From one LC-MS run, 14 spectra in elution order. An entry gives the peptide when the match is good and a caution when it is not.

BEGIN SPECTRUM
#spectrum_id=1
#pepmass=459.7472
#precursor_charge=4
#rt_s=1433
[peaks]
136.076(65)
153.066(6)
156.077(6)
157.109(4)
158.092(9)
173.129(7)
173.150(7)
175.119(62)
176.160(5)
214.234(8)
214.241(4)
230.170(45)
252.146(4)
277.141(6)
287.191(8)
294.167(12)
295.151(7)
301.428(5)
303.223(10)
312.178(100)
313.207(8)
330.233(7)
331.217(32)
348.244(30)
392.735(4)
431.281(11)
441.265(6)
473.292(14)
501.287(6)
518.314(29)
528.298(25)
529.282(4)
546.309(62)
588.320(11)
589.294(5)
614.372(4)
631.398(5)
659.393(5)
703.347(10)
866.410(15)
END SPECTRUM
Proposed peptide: [+229.1629]-TQSIYDDK[+229.1629]N[+0.9840]HR
Certainty: very high
Also possible: n/a
Calculated monoisotopic mass: 1834.9579 Da; Mass error: +1.0 ppm; Intensity explained: 80%; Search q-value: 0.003
Identified fragments: y2 = 312.178 | immonium Y = 136.076 | y1 = 175.119 | b3 = 546.309 | tag ion = 230.170 | b1 = 331.217 | a3 = 518.314 | b3-H2O = 528.298 | int DK[+229.1629] = 473.292 | y2-H2O = 294.167 | int DDK[+229.1629] = 588.320 | a2 = 431.281 | a1 = 303.223 | int DDK[+229.1629]N[+0.9840] = 703.347 | y1-NH3 = 158.092 | y2-NH3 = 295.151 | b2-H2O = 441.265 | y7^2+ = 589.294 | a4 = 631.398 | b4 = 659.393 | y4^2+ = 392.735 | y1-H2O = 157.109 | b3-NH3 = 529.282

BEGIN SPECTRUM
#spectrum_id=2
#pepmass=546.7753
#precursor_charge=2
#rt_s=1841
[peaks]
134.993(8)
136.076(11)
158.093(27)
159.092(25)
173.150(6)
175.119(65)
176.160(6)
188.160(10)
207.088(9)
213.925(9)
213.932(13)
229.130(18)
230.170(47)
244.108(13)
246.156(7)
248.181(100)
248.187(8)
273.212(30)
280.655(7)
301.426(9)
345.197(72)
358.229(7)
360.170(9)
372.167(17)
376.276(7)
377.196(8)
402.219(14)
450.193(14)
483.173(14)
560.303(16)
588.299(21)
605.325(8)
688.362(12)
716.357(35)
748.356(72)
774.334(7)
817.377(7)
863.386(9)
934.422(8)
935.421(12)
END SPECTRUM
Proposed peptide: [+229.1629]-N[+0.9840]GWQMAR
Certainty: very high
Also possible: n/a
Calculated monoisotopic mass: 1091.5385 Da; Mass error: -2.2 ppm; Intensity explained: 60%; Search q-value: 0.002; Taxon: Mus musculus
Identified fragments: y6 = 748.356 | b1 = 345.197 | y1 = 175.119 | tag ion = 230.170 | b4 = 716.357 | y1-NH3 = 158.093 | immonium W = 159.092 | b3 = 588.299 | y2-NH3 = 229.130 | int GWQ = 372.167 | a3 = 560.303 | b2 = 402.219 | int GW = 244.108 | a4 = 688.362 | y3-NH3 = 360.170 | y3 = 377.196 | y2 = 246.156

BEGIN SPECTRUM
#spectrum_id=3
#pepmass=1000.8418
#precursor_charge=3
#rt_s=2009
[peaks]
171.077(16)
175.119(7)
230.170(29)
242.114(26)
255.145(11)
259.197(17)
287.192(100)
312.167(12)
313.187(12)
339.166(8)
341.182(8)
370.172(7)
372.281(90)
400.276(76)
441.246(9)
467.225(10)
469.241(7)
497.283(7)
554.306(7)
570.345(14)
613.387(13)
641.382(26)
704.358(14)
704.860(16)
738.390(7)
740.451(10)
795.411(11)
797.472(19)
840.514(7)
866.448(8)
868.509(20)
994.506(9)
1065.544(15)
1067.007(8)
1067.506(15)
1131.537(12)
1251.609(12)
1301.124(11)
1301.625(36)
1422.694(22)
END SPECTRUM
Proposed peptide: [+229.1629]-GIP[+15.9949]GAVGAP[+15.9949]GPAGASGDRGEAGAAGPSGPAGPR
Certainty: moderate
Also possible: n/a
Identified fragments: b1 = 287.192 | a2 = 372.281 | b2 = 400.276 | tag ion = 230.170 | b5 = 641.382 | int P[+15.9949]GA = 242.114 | b8 = 868.509 | b7 = 797.472 | a1 = 259.197 | int P[+15.9949]G = 171.077 | y16^2+ 13C = 704.860 | y25^2+ 13C = 1067.506 | y13 = 1065.544 | y16^2+ = 704.358 | b4 = 570.345 | a5 = 613.387 | y15 = 1251.609 | y3-NH3 = 312.167 | y9 = 795.411 | y2-NH3 = 255.145 | b6 = 740.451 | int P[+15.9949]GPAGA = 467.225 | y12 = 994.506 | int P[+15.9949]GAV = 341.182 | y25^2+ = 1067.007 | int AP[+15.9949]GP = 339.166 | y10 = 866.448 | a8 = 840.514 | y8 = 738.390 | y5 = 497.283 | y6 = 554.306 | y1 = 175.119 | int P[+15.9949]GAVGA = 469.241

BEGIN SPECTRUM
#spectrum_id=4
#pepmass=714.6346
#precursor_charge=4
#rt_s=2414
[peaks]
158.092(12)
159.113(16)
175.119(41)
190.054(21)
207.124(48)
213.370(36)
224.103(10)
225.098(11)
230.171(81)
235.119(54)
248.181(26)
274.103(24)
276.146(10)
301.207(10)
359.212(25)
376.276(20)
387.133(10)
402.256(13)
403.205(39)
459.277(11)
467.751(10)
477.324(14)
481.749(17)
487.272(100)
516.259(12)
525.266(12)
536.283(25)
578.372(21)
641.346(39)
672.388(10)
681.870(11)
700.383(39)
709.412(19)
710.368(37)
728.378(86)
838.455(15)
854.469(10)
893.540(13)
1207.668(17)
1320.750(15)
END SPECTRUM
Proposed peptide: [+229.1629]-EQPGSPHSVSGEILGQEK[+229.1629]PTYR picked at isotope +1
Certainty: very high
Also possible: n/a
Calculated monoisotopic mass: 2853.5027 Da; Intensity explained: 70%; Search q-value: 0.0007; Taxon: Mus musculus
Identified fragments: b2 = 487.272 | b5 = 728.378 | tag ion = 230.171 | int PH = 235.119 | int PH-CO = 207.124 | y1 = 175.119 | a5 = 700.383 | b4 = 641.346 | b5-H2O = 710.368 | b1 = 359.212 | y4 = 536.283 | int SGE = 274.103 | y8 = 1207.668 | b7^2+ = 481.749 | y9 = 1320.750 | y5 = 893.540 | b8-H2O^2+ = 516.259 | y1-NH3 = 158.092 | b8^2+ = 525.266 | a2 = 459.277 | int HS = 225.098 | int GQEK[+229.1629] = 672.388

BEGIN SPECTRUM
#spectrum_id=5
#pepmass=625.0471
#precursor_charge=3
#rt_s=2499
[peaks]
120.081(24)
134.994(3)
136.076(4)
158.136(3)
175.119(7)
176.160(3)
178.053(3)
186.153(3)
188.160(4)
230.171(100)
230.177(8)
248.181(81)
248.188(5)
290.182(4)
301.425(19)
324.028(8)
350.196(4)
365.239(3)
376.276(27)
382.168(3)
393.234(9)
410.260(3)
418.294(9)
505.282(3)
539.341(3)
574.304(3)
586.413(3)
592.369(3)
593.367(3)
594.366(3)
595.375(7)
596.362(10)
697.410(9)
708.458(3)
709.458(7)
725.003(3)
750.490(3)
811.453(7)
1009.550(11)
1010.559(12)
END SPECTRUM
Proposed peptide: [+229.1629]-YK[+229.1629]LPTNTGYK[+229.1629] picked at isotope +1
Certainty: very high
Also possible: n/a
Calculated monoisotopic mass: 1871.1125 Da; Intensity explained: 47%; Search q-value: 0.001; Taxon: Mus musculus
Identified fragments: tag ion = 230.171 | y1 = 376.276 | y7 13C = 1010.559 | y7 = 1009.550 | y3 = 596.362 | b1 = 393.234 | y4 = 697.410 | y5 = 811.453 | immonium Y = 136.076 | b2 = 750.490 | y2 = 539.341 | y7^2+ = 505.282 | a1 = 365.239

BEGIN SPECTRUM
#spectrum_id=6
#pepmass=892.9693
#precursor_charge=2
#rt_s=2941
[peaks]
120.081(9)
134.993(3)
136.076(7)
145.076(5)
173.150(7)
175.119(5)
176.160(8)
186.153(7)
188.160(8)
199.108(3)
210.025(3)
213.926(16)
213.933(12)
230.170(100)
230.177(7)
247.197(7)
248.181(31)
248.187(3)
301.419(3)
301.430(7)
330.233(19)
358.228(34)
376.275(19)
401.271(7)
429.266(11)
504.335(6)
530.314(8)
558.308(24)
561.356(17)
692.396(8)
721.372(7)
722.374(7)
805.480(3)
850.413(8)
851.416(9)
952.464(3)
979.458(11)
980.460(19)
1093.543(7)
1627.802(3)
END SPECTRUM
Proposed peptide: [+229.1629]-QAEYEELMGQK[+229.1629] picked at isotope +1
Certainty: very high
Also possible: n/a
Calculated monoisotopic mass: 1782.9228 Da; Intensity explained: 67%; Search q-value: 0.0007; Taxon: Mus musculus
Identified fragments: tag ion = 230.170 | b1 = 358.228 | b3 = 558.308 | a1 = 330.233 | y1 = 376.275 | b6 13C = 980.460 | y3 = 561.356 | b2 = 429.266 | b6 = 979.458 | b5 13C = 851.416 | y4 = 692.396 | a3 = 530.314 | b5 = 850.413 | b4 13C = 722.374 | b4 = 721.372 | immonium Y = 136.076 | a2 = 401.271 | y2 = 504.335 | y5 = 805.480

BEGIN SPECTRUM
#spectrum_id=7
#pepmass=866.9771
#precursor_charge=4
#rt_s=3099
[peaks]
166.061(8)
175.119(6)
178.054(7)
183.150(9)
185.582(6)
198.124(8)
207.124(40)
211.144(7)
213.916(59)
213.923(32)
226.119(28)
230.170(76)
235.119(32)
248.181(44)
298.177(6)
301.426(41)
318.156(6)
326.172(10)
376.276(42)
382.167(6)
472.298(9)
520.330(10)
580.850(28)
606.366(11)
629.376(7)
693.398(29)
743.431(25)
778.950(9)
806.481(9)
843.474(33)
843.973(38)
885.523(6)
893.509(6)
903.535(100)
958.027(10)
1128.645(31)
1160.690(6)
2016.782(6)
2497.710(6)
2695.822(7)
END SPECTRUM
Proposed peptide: [+229.1629]-LETK[+229.1629]TEPVEAEVESTPHPQPLSTEK[+229.1629] picked at isotope +1
Certainty: very high
Also possible: n/a
Calculated monoisotopic mass: 3462.8702 Da; Intensity explained: 70%; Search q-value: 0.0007; Taxon: Mus musculus
Identified fragments: y6 = 903.535 | tag ion = 230.170 | y1 = 376.276 | int PH-CO = 207.124 | b11^2+ 13C = 843.973 | b11^2+ = 843.474 | int PH = 235.119 | y8 = 1128.645 | y4 = 693.398 | int PQ = 226.119 | b6^2+ = 580.850 | b9^2+ = 743.431 | y3 = 606.366 | int EPV = 326.172 | y5 = 806.481 | int PL-CO = 183.150 | b10^2+ = 778.950 | b2 = 472.298 | int PQ-CO = 198.124 | b7^2+ = 629.376 | int PL = 211.144 | b6 = 1160.690 | y6-H2O = 885.523 | int PLS = 298.177

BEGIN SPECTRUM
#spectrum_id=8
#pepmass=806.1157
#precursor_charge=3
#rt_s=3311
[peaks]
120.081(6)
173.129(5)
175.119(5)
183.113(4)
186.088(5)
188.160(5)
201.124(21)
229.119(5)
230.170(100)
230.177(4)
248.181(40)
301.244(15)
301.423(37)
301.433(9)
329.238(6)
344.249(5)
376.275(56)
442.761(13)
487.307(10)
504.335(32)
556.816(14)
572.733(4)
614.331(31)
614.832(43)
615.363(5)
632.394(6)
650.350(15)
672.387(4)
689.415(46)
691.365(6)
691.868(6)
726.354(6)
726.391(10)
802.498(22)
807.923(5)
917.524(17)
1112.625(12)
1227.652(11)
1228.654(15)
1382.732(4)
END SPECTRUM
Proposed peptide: [+229.1629]-RLQQELDDATVDLGQQK[+229.1629] picked at isotope +1
Certainty: very high
Also possible: n/a
Calculated monoisotopic mass: 2414.3171 Da; Intensity explained: 74%; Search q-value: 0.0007; Taxon: Mus musculus
Identified fragments: tag ion = 230.170 | y1 = 376.275 | y4 = 689.415 | b8^2+ 13C = 614.832 | y2 = 504.335 | b8^2+ = 614.331 | y5 = 802.498 | int TV = 201.124 | y6 = 917.524 | b8 13C = 1228.654 | b7^2+ = 556.816 | b5^2+ = 442.761 | b7 = 1112.625 | b8 = 1227.652 | y2-NH3 = 487.307 | y3 = 632.394 | b10-H2O^2+ 13C = 691.868 | b10-H2O^2+ = 691.365 | int LD = 229.119 | int TV-CO = 173.129 | int GQ = 186.088 | y3-NH3 = 615.363 | int TV-H2O = 183.113 | y4-NH3 = 672.387

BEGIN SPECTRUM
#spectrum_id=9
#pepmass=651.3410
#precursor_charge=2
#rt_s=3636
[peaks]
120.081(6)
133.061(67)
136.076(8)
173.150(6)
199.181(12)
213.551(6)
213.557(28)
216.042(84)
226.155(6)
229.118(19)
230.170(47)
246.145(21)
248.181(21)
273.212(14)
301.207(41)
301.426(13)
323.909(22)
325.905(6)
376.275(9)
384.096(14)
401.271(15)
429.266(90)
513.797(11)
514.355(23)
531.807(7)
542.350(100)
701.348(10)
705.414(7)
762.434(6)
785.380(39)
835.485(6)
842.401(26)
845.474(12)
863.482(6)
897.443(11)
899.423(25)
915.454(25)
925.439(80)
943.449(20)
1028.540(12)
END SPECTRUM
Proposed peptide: [+229.1629]-AQLY[+79.9663]GTLLN
Certainty: high
Also possible: [+229.1629]-AQLYGT[+79.9663]LLN (very low)
Localization is not certain.
Calculated monoisotopic mass: 1300.6631 Da; Mass error: +3.3 ppm; Intensity explained: 73%; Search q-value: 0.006; Taxon: Mus musculus
Identified fragments, assuming the first: b3 = 542.350 | b2 = 429.266 | immonium Y(ph) = 216.042 | b6-H2O = 925.439 | y1 = 133.061 | tag ion = 230.170 | b1 = 301.207 | b4 = 785.380 | b5 = 842.401 | a6 = 915.454 | a3 = 514.355 | y2 = 246.145 | b6 = 943.449 | y2-NH3 = 229.118 | a2 = 401.271 | a1 = 273.212 | immonium Y = 136.076

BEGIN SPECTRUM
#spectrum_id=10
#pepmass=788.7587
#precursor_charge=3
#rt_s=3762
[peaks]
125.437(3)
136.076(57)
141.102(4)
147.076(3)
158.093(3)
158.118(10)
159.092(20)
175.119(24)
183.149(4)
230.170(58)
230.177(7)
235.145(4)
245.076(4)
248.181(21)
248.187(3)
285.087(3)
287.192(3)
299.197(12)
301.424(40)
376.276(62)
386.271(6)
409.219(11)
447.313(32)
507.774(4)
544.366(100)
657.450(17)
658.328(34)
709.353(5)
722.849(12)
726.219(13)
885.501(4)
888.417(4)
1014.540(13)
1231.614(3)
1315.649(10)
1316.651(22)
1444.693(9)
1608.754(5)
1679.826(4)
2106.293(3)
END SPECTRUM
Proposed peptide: [+229.1629]-RIQEEEWDEYVIPAK[+229.1629] picked at isotope +1
Certainty: very high
Also possible: n/a
Calculated monoisotopic mass: 2362.2575 Da; Intensity explained: 71%; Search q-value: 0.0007; Taxon: Mus musculus
Identified fragments: y3 = 544.366 | y1 = 376.276 | tag ion = 230.170 | immonium Y = 136.076 | b8^2+ = 658.328 | y2 = 447.313 | b8 13C = 1316.651 | immonium W = 159.092 | y4 = 657.450 | b6 = 1014.540 | b9^2+ = 722.849 | b8 = 1315.649 | b9 = 1444.693 | b1 = 386.271 | b5 = 885.501 | int DE = 245.076 | b6^2+ = 507.774

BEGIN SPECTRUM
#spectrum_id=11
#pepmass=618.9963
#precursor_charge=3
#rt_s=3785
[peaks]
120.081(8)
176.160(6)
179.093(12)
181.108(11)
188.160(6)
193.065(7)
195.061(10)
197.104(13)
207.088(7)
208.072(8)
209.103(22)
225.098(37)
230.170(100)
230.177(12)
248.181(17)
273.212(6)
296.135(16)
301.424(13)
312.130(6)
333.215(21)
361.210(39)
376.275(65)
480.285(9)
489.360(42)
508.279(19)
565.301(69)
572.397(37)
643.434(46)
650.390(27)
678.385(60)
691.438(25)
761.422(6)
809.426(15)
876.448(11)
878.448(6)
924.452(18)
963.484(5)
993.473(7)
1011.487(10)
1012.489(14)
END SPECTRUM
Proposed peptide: [+229.1629]-MFGLMN[+0.9840]SHAM[+15.9949]LK[+229.1629]
Certainty: high
Also possible: n/a
Calculated monoisotopic mass: 1853.9608 Da; Mass error: +3.4 ppm; Intensity explained: 80%; Taxon: Mus musculus
Identified fragments: tag ion = 230.170 | b3 = 565.301 | y1 = 376.275 | b4 = 678.385 | y4-CH4SO = 643.434 | y2 = 489.360 | b1 = 361.210 | y3-CH4SO = 572.397 | int SH = 225.098 | a4 = 650.390 | int HA = 209.103 | a1 = 333.215 | b2 = 508.279 | b6 = 924.452 | int SHA = 296.135 | b5 = 809.426 | int SH-CO = 197.104 | int HA-CO = 181.108 | b7 = 1011.487 | a2 = 480.285 | immonium F = 120.081 | b7-H2O = 993.473 | int SH-H2O = 207.088

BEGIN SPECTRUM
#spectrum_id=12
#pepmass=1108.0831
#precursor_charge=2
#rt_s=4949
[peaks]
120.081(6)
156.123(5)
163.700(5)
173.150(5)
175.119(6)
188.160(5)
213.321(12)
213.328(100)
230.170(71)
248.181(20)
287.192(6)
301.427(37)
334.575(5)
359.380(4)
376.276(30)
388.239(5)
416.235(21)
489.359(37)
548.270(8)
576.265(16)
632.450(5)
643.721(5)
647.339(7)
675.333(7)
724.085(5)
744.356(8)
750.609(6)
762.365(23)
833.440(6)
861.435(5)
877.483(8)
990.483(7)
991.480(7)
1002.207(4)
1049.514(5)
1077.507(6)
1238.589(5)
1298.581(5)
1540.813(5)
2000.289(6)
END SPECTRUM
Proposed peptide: [+229.1629]-GEC[+57.0215]VSVESFISGEDIK[+229.1629] picked at isotope +1
Certainty: high
Also possible: n/a
Calculated monoisotopic mass: 2213.1291 Da; Intensity explained: 54%; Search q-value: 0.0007; Taxon: Mus musculus
Identified fragments: tag ion = 230.170 | y2 = 489.359 | y1 = 376.276 | b5 = 762.365 | b2 = 416.235 | b3 = 576.265 | y6 = 877.483 | b5-H2O = 744.356 | a3 = 548.270 | a4 = 647.339 | b7 13C = 991.480 | b4 = 675.333 | b7 = 990.483 | a6 = 833.440 | b1 = 287.192 | immonium F = 120.081 | b8 = 1077.507 | b6 = 861.435 | a2 = 388.239 | a8 = 1049.514

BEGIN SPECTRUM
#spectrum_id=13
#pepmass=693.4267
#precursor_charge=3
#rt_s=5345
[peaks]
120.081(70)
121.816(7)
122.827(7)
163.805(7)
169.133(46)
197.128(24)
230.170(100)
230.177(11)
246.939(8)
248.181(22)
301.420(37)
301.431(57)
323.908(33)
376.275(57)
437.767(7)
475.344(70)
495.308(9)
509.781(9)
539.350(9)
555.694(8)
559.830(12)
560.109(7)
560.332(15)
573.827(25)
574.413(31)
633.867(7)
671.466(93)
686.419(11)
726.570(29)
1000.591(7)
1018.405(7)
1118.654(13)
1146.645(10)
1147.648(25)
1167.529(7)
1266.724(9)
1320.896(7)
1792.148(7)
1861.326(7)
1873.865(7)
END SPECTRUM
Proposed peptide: [+229.1629]-RGLFINSEFLPVVK[+229.1629] picked at isotope +1
Certainty: high
Also possible: n/a
Calculated monoisotopic mass: 2076.2501 Da; Intensity explained: 63%; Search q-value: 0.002; Taxon: Mus musculus
Identified fragments: tag ion = 230.170 | y4 = 671.466 | y2 = 475.344 | immonium F = 120.081 | y1 = 376.275 | int PV-CO = 169.133 | y3 = 574.413 | b8^2+ = 573.827 | b8 13C = 1147.648 | int PV = 197.128 | a8 = 1118.654 | b4-NH3 = 686.419 | b8 = 1146.645 | b3-NH3 = 539.350

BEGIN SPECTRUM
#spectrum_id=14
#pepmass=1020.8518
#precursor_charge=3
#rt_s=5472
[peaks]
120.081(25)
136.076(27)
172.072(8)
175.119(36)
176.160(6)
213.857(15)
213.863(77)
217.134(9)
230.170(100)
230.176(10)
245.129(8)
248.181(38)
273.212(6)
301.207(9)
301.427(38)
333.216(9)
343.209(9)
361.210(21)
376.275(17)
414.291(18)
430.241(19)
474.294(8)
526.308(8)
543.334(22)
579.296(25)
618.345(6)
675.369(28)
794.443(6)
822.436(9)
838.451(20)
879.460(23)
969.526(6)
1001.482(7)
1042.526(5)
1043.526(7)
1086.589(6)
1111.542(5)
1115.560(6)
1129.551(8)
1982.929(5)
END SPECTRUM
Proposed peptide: [+229.1629]-MLSGGFGYSPFLSITDGNMPATRPASR picked at isotope +1
Certainty: high
Also possible: n/a
Calculated monoisotopic mass: 3058.5208 Da; Intensity explained: 54%; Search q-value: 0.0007; Taxon: Mus musculus
Identified fragments: tag ion = 230.170 | y1 = 175.119 | b5 = 675.369 | immonium Y = 136.076 | y11^2+ = 579.296 | immonium F = 120.081 | b7 = 879.460 | b1 = 361.210 | y8-NH3 = 838.451 | y4 = 430.241 | b6 = 822.436 | a1 = 333.216 | b9 = 1129.551 | b2 = 474.294 | b8 13C = 1043.526 | a6 = 794.443 | b4 = 618.345 | b9-H2O = 1111.542 | b8 = 1042.526

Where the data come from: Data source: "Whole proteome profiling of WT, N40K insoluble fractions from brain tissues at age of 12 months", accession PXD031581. Source species: Mus musculus. Conditions of this sample: run type: fraction series; material: hippocampus; time: 12 months of age; extract: RIPA-insoluble fraction (8 M urea, 2% SDS); tmt mix: wild type and N40K transgenic; fraction: 36. Proteolytic enzyme: trypsin. Spectra from Q Exactive HF, fragmentation method HCD.